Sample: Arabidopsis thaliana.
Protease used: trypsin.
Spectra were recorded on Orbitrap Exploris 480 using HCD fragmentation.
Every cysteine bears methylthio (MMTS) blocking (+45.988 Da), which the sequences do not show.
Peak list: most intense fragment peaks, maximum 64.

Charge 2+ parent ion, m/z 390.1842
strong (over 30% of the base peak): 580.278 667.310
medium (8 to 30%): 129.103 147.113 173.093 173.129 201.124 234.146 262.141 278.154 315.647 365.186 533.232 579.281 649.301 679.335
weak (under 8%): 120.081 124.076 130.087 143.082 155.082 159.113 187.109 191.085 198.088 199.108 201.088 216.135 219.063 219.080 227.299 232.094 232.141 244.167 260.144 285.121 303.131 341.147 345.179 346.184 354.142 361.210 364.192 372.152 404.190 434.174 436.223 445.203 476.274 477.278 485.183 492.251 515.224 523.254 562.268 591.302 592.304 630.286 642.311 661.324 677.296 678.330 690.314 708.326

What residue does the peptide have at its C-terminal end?
Residue: lysine (K).

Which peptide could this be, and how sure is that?
AESMVDK
Reliability: secure, 99%
Lower-ranked matches: none in contention

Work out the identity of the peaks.
y1 = 147.11; y2 = 262.14; y3 = 361.21; y4 = 492.25; y5 = 579.28; y6 = 708.33; b2 = 201.09; y1-H2O = 129.10; y1-NH3 = 130.09; y6-H2O = 690.31; a2 = 173.09

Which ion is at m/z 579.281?
m/z 579.281 = y5; the last 5 residues (SMVDK), charge 1+.

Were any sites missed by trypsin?
Missed cleavages: none.